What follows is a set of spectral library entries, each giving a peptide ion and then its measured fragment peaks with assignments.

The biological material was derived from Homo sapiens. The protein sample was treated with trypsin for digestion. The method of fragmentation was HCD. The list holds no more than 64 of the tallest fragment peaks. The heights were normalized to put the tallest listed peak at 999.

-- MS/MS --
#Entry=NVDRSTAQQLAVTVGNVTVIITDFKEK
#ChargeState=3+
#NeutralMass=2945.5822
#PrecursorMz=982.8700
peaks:
129.103: 278 y1-H2O
173.129: 232 int. VT-CO
183.113: 104 int. VT-H2O
186.124: 368 a2
201.124: 291 int. VT
214.119: 233 b2
231.098: 107
254.150: 216
257.125: 96 int. QQ
258.146: 203 y2-H2O
271.141: 222 int. VGN
355.167: 103
404.250: 90 y3
436.218: 92
453.248: 95
471.259: 280
485.250: 91 b4
492.237: 317 b9-NH3++
500.745: 947 b9++
539.774: 187
543.288: 256
548.779: 410 b10-NH3++
551.321: 726 y4
557.286: 999 b10++
583.801: 266 b11-H2O++
584.294: 426 b11-NH3++
592.806: 631 b11++
634.329: 94
642.840: 221
643.329: 93
659.318: 197
666.345: 236 y5
673.336: 207 b6
676.337: 90
683.855: 430 b13-H2O++
692.865: 250 b13++
744.368: 323 b7
767.396: 484 y6
788.367: 100
872.427: 588 b8
877.972: 99
880.481: 570 y7
900.450: 99
972.496: 110
993.562: 854 y8
1000.483: 924 b9
1092.630: 433 y9
1113.575: 615 b10
1184.603: 634 b11
1193.680: 916 y10
1255.668: 240
1283.670: 635 b12
1292.771: 99 y11
1293.751: 106
1366.719: 106 b13-H2O
1384.730: 178 b13
1406.805: 243 y12
1446.797: 98 y13-NH3
1463.823: 668 y13
1464.811: 714
1483.800: 90 b14
1562.913: 102
1663.922: 100 y15
1664.936: 255
Confidence: near certain, 99%

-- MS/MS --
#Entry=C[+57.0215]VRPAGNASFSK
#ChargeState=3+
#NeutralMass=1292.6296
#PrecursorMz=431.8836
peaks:
110.071: 140
120.081: 629 immonium F
129.102: 999 y1-H2O
130.086: 385 y1-NH3
133.043: 171 a1
136.076: 89
143.118: 153
147.113: 827 y1
157.133: 222
158.092: 88
159.112: 148
171.113: 91
175.119: 248
185.092: 95
185.128: 147
187.144: 112
197.090: 105
204.134: 95
207.113: 188
208.607: 184 b3++
215.085: 111
215.139: 95
216.134: 184 y2-H2O
232.111: 444 a2
234.144: 650 y2
244.165: 89
260.197: 218
262.140: 191
268.165: 87
278.654: 108
296.158: 172
303.177: 106
319.161: 92
343.015: 209
361.025: 93
381.212: 278 y3
399.180: 284 b3-NH3
414.271: 150
416.207: 288 b3
436.196: 83
468.244: 328 y4
485.281: 93
496.723: 88
517.772: 129 y10++
539.281: 223 y5
549.283: 130
556.302: 82 a5
567.271: 111 b5-NH3
567.301: 93 y11++
584.292: 88 b5
613.323: 99 a6
614.325: 225
624.290: 134 b6-NH3
641.318: 432 b6
675.350: 99
678.323: 263
685.362: 213
710.345: 102 y7
727.366: 90 a7
738.333: 108 b7-NH3
741.352: 97
748.374: 169
749.360: 243
755.361: 250 b7
Confidence: near certain, 99%